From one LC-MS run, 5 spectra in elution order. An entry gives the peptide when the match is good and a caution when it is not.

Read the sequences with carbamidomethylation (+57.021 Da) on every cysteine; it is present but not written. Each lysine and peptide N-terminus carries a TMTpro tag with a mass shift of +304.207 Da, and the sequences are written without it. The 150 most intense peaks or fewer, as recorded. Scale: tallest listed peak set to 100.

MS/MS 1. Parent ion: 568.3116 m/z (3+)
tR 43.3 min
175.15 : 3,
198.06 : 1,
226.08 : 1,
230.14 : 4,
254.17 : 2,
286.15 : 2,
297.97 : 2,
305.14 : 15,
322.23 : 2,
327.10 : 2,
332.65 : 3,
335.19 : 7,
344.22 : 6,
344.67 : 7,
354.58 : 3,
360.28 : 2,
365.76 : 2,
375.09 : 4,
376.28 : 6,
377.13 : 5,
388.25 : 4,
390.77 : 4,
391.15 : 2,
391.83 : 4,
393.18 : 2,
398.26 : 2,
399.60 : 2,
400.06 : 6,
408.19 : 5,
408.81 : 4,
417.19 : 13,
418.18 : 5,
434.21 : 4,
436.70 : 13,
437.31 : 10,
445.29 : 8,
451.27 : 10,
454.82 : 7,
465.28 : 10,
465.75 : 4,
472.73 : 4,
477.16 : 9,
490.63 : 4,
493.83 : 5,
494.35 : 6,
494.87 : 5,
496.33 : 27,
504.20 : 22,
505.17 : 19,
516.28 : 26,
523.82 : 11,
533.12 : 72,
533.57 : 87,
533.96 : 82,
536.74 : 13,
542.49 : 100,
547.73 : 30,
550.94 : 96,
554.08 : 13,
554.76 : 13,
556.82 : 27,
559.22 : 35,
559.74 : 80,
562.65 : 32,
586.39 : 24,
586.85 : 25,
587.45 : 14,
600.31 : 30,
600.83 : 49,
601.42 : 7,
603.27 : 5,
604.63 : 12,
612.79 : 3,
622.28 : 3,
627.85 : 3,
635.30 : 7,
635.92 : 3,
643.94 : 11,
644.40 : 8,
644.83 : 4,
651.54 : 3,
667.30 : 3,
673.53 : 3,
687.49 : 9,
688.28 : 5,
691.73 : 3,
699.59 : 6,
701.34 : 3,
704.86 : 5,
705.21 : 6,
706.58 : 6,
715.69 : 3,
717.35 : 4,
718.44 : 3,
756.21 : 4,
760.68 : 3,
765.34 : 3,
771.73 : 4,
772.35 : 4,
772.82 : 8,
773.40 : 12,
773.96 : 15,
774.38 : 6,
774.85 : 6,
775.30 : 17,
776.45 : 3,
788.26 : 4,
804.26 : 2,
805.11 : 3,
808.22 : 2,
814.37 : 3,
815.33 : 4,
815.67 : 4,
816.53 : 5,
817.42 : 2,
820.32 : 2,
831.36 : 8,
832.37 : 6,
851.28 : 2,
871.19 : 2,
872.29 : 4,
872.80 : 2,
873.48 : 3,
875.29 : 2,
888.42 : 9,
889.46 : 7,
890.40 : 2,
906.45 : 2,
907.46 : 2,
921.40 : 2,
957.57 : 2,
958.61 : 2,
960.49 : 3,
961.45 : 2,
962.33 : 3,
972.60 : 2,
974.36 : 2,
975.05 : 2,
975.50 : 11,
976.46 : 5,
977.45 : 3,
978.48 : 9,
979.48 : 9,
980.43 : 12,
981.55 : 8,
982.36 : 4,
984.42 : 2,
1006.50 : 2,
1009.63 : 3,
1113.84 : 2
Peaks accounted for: 175.15 [y1], 360.28 [y3], 376.28 [b1], 417.19 [y4], 465.28 [b7++], 504.20 [y5], 550.94 [b9++], 559.74 [y12++], 562.65 [parent-H2O+++], 586.39 [b3], 600.83 [b10++], 603.27 [y6], 643.94 [b11++], 687.49 [b4], 717.35 [y7], 831.36 [y9], 888.42 [y10]
Possible peptides:
- APITQGGGNVSGGQR: 0.98

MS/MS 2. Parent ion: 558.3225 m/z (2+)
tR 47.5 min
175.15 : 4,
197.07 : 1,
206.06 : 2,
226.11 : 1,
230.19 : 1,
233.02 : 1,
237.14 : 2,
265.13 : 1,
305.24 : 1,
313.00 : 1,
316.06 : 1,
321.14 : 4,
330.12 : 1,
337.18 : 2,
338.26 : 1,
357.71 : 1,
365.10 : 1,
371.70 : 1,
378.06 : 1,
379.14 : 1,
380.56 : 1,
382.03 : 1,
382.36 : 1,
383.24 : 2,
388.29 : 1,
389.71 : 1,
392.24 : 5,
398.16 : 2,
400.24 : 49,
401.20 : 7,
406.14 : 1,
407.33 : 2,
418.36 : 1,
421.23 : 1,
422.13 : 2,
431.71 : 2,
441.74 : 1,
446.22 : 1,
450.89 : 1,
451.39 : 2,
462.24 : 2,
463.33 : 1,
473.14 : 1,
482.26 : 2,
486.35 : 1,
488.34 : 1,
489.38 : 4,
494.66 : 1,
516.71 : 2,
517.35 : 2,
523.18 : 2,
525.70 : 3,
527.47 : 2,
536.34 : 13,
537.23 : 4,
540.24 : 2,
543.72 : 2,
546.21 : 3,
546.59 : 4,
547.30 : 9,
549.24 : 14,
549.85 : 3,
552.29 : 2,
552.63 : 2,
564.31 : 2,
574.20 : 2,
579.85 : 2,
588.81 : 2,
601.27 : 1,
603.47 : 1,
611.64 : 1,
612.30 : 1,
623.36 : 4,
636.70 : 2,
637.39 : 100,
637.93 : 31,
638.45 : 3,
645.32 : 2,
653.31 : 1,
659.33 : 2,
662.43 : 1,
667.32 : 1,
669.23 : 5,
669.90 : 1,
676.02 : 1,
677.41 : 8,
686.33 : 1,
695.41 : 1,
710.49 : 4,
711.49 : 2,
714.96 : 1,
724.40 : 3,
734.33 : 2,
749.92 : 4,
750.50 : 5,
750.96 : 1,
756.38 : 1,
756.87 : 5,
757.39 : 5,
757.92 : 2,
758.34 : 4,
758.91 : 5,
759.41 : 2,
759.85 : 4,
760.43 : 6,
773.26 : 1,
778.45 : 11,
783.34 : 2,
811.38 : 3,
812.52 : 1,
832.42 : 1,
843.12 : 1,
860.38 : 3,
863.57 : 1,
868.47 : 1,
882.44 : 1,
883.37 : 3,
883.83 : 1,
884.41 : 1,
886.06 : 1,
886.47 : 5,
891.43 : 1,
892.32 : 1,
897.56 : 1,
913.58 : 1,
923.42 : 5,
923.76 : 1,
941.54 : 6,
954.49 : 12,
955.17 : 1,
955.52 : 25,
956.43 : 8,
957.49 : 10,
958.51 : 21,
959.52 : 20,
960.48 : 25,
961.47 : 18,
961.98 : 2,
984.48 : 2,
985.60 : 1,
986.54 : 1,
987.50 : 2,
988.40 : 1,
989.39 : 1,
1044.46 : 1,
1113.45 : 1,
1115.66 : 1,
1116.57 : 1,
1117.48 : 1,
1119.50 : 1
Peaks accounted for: 175.15 [y1], 321.14 [y2-NH3], 392.24 [b1], 422.13 [y3-NH3], 536.34 [a3], 546.21 [b3-H2O], 547.30 [b3-NH3], 549.24 [parent-H2O++], 552.29 [y4], 659.33 [b4-H2O], 677.41 [b4], 724.40 [y6], 750.50 [a5], 760.43 [b5-H2O], 778.45 [b5], 923.42 [b6-H2O], 941.54 [b6]
Possible peptides:
- SATLTYR: 0.85

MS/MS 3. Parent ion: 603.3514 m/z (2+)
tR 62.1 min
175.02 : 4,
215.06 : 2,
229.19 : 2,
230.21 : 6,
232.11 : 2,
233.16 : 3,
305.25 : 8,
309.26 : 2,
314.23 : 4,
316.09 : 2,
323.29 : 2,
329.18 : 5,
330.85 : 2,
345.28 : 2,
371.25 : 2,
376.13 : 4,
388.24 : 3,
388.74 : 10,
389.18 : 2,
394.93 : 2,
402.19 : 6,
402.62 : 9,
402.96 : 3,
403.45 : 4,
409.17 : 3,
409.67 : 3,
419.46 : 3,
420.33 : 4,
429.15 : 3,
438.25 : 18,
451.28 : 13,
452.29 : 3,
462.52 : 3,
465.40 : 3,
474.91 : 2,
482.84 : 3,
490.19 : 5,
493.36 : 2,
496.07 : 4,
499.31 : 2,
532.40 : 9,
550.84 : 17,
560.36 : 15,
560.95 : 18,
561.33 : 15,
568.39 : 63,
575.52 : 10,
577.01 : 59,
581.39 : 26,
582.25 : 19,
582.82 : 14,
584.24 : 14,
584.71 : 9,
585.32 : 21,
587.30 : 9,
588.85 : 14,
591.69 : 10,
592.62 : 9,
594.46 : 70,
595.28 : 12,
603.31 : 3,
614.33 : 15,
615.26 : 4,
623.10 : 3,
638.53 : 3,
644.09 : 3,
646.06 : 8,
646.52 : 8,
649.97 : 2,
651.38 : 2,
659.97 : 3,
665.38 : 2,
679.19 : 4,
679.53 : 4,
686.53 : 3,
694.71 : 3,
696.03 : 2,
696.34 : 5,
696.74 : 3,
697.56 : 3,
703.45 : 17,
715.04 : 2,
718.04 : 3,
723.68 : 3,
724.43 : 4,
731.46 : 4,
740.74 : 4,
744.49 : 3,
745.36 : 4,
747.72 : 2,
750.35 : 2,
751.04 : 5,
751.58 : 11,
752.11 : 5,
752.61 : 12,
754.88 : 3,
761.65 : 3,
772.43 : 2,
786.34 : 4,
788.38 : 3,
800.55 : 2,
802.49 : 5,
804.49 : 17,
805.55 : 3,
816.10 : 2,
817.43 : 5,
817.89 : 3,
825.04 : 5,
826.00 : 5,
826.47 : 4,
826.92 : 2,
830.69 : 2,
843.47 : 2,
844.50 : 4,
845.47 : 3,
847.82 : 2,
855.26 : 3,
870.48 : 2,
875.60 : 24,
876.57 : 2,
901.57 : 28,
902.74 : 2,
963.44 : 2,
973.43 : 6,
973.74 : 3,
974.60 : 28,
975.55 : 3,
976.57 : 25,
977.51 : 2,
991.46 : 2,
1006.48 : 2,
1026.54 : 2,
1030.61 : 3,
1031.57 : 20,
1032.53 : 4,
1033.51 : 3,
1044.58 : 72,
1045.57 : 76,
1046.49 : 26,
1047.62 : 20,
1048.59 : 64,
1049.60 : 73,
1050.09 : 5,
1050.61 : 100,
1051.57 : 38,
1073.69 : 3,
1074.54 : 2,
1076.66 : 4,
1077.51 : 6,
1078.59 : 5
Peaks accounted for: none
Possible peptides: none found

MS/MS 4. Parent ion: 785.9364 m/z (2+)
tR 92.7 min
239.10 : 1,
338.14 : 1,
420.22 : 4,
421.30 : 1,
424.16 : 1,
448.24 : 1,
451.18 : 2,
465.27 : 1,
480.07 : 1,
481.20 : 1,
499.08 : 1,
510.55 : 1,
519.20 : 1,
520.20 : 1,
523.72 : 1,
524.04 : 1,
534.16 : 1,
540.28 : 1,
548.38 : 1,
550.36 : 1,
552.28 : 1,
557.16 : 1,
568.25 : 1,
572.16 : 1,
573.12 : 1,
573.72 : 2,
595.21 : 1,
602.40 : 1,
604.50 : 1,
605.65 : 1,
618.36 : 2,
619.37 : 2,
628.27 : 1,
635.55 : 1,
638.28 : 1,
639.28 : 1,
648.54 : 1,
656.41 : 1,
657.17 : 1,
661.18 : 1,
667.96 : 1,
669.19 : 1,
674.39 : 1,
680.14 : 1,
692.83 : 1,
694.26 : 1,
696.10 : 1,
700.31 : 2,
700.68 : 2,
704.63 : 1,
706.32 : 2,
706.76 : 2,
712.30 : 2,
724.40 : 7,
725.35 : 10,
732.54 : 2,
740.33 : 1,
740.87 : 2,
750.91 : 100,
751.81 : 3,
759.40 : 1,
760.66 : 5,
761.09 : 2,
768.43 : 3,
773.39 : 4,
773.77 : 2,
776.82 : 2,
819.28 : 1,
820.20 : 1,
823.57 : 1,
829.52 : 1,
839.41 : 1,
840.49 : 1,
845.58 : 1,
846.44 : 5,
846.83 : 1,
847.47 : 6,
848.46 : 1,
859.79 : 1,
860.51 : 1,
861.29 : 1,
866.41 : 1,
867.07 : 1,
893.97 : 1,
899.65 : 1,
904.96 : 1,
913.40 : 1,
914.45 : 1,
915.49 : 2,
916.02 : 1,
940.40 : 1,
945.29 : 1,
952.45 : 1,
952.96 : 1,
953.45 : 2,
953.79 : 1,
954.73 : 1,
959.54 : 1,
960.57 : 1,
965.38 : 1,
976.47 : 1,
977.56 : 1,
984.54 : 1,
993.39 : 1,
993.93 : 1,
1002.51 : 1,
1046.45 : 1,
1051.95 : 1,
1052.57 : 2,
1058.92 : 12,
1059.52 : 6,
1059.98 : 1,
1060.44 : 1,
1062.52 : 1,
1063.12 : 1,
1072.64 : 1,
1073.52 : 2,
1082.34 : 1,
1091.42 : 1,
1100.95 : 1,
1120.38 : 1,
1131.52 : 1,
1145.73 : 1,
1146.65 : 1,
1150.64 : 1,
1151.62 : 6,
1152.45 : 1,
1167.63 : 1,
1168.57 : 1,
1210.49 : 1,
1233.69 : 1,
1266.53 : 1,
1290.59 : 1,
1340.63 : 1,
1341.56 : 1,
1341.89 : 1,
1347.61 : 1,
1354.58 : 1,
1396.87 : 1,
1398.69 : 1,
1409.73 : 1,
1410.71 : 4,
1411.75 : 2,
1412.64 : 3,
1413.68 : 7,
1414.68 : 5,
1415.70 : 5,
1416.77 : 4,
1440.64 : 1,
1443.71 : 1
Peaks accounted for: none
Possible peptides: no peptide assigned

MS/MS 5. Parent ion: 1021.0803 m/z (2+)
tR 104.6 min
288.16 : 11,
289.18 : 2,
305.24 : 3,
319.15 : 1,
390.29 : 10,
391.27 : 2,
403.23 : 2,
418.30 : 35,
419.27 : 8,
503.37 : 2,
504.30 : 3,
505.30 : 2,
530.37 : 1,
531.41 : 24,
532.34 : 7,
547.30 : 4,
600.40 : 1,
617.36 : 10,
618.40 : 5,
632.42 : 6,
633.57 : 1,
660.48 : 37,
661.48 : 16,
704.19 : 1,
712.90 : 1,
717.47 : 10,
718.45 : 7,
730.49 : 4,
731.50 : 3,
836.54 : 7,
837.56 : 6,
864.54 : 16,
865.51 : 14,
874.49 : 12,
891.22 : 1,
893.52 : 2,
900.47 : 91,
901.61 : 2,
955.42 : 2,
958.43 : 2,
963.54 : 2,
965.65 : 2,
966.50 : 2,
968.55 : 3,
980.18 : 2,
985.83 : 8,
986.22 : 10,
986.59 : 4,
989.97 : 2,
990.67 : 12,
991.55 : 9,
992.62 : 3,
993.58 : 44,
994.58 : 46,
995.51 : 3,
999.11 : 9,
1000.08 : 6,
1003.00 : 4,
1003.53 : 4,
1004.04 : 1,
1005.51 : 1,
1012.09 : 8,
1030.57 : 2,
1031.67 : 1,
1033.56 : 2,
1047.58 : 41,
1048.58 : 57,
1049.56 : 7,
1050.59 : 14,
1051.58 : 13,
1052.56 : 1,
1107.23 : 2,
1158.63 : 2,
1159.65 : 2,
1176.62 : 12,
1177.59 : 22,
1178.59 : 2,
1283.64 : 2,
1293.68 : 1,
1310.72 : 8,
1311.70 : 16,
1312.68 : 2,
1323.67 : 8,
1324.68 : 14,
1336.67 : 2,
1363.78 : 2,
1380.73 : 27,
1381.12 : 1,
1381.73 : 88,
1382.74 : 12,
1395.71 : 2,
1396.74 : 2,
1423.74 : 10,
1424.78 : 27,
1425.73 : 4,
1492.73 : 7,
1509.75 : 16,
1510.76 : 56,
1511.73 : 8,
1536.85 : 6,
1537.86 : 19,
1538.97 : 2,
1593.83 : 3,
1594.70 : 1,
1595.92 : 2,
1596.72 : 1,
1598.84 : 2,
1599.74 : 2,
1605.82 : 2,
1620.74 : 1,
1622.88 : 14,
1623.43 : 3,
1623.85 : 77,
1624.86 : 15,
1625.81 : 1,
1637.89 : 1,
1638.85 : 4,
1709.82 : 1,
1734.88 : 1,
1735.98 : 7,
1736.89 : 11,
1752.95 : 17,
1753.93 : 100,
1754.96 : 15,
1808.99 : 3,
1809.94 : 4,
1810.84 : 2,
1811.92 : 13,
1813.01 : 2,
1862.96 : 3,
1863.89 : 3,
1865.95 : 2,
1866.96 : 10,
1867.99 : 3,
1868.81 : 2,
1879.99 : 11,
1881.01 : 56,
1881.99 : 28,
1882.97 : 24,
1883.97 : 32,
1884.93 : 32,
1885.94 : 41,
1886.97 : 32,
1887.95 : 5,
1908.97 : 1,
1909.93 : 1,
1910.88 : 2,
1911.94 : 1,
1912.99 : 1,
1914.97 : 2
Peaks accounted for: 288.16 [y2], 390.29 [a1], 403.23 [y3], 418.30 [b1], 419.27 [b1 M+1], 504.30 [y4], 531.41 [b2], 532.34 [b2 M+1], 617.36 [y5], 618.40 [y5 M+1], 632.42 [a3], 660.48 [b3], 661.48 [b3 M+1], 717.47 [b4], 730.49 [y6], 836.54 [a5], 864.54 [b5], 965.65 [a6], 990.67 [y8], 991.55 [y8 M+1], 993.58 [b6], 1047.58 [y9], 1050.59 [b7], 1176.62 [y10], 1310.72 [b9], 1323.67 [y11], 1363.78 [y12-NH3], 1380.73 [y12], 1423.74 [b10], 1492.73 [y13-NH3], 1509.75 [y13], 1536.85 [b11], 1622.88 [y14], 1637.89 [b12], 1752.95 [b13], 1865.95 [b14]
Possible peptides:
- LLEGFEGPYILTDLR via the M+1 peak: 0.90

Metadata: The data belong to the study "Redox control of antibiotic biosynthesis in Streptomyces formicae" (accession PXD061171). This sample is of Streptomyces formicae origin. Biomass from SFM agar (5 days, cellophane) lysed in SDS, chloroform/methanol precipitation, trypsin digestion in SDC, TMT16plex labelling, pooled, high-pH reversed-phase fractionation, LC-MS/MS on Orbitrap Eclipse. The sample: material: whole-cell biomass; medium: SFM agar; time: 5 days growth. The sample was digested using trypsin. Data were collected with CID fragmentation on Orbitrap Eclipse. Fragment tolerance: 0.5 m/z.